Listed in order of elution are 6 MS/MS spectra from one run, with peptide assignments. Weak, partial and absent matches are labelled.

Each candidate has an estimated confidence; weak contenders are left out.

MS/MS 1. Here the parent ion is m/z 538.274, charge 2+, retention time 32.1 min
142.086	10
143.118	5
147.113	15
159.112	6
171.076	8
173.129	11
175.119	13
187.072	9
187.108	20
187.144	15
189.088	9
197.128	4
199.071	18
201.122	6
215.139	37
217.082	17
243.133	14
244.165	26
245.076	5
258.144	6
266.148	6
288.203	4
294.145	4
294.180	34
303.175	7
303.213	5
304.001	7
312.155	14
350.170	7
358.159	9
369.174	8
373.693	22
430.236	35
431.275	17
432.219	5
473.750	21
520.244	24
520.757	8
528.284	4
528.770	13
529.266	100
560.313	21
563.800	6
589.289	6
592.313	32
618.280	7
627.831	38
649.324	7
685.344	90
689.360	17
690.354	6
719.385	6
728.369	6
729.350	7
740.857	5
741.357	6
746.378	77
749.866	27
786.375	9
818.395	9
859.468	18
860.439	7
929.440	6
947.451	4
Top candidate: ESLGEEQRK (confidence 99%)
Modifications: none; Explained intensity: 45%; Cleavages seen: 8 of 8; Source protein: Nucleobindin-1 (NUCB1, Q0P569)
Explained peaks: 529.27 parent-H2O++, 746.38 y6, 430.24 y7++, 373.69 y6++, 560.31 y4, 473.75 y8++, 859.47 y7, 199.07 b2-H2O, 689.36 y5, 431.28 y3, 217.08 b2, 147.11 y1, 312.16 b3-H2O, 173.13 int SL-CO, 187.07 int GE, 189.09 a2, 369.17 b4-H2O, 729.35 y6-NH3, 728.37 y6-H2O, 929.44 b8, 201.12 int SL, 258.14 int SLG, 303.21 y2

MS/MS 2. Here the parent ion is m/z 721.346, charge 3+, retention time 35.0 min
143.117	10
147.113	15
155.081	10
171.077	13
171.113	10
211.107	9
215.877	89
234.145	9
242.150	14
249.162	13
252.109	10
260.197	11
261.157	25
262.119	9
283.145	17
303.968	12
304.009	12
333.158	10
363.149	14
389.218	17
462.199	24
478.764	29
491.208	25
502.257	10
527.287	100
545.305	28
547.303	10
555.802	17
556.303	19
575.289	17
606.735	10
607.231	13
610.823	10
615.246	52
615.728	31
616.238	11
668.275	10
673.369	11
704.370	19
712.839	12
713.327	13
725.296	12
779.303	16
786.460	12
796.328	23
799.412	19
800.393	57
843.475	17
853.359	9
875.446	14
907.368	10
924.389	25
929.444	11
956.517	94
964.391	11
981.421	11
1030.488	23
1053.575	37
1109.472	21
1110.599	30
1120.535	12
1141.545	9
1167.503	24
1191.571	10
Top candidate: GAP(ox)GPDGNNGAQGPP(ox)GLQGVQGGK (confidence 60%); or GAPGP(ox)DGNNGAQGPP(ox)GLQGVQGGK (confidence 15%)
Explained peaks (first sequence): 527.29 y11++, 956.52 y10, 1053.58 y11, 1110.60 y12, 478.76 y10++, 545.31 y6, 261.16 y3, 924.39 b11, 796.33 b9, 1109.47 b13, 556.30 y12++ 13C, 555.80 y12++, 843.48 y9, 389.22 y4, 779.30 b9-NH3, 147.11 y1, 242.15 int LQ, 171.08 int P(ox)G, 786.46 y8, 673.37 y7, 171.11 int GL, 907.37 b11-NH3, 155.08 int GP, 143.12 int GL-CO, 853.36 b10

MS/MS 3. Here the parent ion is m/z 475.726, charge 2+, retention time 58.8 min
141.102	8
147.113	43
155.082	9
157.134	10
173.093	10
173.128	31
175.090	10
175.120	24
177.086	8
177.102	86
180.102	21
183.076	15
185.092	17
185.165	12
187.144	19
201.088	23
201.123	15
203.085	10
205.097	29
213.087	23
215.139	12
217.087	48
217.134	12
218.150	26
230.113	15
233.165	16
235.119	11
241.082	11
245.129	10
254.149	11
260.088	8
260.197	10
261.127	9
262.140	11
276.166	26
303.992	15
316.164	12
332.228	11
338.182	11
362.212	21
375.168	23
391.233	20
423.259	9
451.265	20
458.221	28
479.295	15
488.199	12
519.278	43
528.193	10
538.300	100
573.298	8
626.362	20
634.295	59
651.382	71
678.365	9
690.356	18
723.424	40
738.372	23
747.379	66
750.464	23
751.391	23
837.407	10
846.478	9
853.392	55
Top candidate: PDAEDYIK (confidence 70%)
Explained peaks: 853.39 y7, 147.11 y1, 738.37 y6, 213.09 b2, 185.09 a2, 260.20 y2, 528.19 b5, 423.26 y3

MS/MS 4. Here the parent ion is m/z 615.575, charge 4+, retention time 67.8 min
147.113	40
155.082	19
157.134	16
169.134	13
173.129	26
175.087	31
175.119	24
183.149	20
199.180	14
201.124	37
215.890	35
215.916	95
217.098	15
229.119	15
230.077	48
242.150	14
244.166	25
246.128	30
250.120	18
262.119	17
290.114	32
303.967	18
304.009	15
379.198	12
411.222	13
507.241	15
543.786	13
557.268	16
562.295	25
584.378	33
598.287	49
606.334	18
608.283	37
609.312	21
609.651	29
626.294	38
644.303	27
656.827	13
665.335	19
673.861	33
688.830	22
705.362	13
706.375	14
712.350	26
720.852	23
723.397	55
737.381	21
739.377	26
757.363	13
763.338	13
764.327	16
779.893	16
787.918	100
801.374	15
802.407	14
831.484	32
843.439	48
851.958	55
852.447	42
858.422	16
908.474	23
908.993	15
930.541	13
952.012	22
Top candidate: W(ox)SGPLSLQEVDERPQHPLQVK (confidence 65%); or WSGP(ox)LSLQEVDERPQHPLQVK (confidence 10%)
Explained peaks (first sequence): 787.92 y13++, 723.40 y12++, 851.96 y14++, 843.44 y14-NH3++, 147.11 y1, 626.29 b6-H2O, 673.86 y11++, 584.38 y5, 290.11 b2, 175.09 a1, 644.30 b6, 739.38 b7-H2O, 244.17 y4++, 908.47 y15++, 952.01 y16++, 262.12 a2, 557.27 b5, 757.36 b13++

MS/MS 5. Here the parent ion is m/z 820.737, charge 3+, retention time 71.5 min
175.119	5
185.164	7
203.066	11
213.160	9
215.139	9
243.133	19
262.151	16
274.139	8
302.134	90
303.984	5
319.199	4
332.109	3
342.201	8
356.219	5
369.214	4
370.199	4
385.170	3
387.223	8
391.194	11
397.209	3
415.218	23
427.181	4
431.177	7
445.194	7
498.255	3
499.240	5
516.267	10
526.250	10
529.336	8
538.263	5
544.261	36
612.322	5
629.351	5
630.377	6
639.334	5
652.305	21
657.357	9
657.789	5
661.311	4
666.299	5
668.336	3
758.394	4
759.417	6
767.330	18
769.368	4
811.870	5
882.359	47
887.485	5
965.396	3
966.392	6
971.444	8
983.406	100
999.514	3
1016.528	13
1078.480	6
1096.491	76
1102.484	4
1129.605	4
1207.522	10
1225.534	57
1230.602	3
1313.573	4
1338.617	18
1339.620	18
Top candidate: SGISHSVTSDMQTIEQETPITAK (confidence 90%)
Modifications: none; Explained intensity: 9%; Cleavages seen: 9 of 22; Source protein: ADP-ribosylation factor GTPase-activating protein 3 (ARFGAP3, Q17R07)
Explained peaks: 1016.53 y9, 971.44 b10, 529.34 y5, 630.38 y6, 887.49 y8, 657.79 b13-NH3++, 666.30 b13++, 1102.48 b11, 1129.61 y10, 1313.57 b13-H2O, 319.20 y3, 1230.60 parent++, 668.34 b7

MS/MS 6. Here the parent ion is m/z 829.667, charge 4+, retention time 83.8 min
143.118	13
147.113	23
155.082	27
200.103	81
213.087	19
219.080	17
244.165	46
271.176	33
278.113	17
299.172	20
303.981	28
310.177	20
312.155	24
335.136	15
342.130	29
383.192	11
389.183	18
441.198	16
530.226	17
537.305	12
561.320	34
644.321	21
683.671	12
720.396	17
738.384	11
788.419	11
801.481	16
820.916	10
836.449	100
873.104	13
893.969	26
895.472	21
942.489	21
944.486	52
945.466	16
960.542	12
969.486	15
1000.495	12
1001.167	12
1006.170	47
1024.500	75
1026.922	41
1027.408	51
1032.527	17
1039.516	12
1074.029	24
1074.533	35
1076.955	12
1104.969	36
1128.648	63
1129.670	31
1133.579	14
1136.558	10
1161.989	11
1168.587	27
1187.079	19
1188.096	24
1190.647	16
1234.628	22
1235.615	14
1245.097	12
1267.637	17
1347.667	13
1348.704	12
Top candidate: GAAVGETLKDPEVC(cam)TDPVQLTTHAMGVNIYK picked at isotope +1 (confidence 99%)
Modifications: carbamidomethylation on C14; Explained intensity: 50%; Cleavages seen: 16 of 30; Source protein: Large ribosomal subunit protein mL54 (MRPL54, F1N148)
Explained peaks: 836.45 y15++, 200.10 b3, 1024.50 y18++, 944.49 y17++, 1006.17 y27+++, 1074.53 y19++ 13C, 271.18 a4, 342.13 int DPE, 1168.59 b12, 893.97 y16++, 1074.03 y19++, 312.16 int DPV, 147.11 y1, 1234.63 y11, 942.49 b10, 895.47 y8, 310.18 y2, 299.17 b4, 1187.08 y21++, 213.09 int DP, 1032.53 y9, 441.20 int DPEV, 1133.58 y10, 537.31 y4, 738.38 y13++

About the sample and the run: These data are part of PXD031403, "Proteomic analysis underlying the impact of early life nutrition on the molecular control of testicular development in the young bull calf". The origin of the sample is Bos taurus. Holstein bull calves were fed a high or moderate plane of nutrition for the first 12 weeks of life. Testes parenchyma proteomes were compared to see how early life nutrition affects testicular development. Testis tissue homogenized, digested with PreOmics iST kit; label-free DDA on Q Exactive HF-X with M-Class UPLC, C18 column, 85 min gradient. Experimental condition: material: testes parenchyma. The digest was prepared with trypsin. Note that fragmentation was by HCD.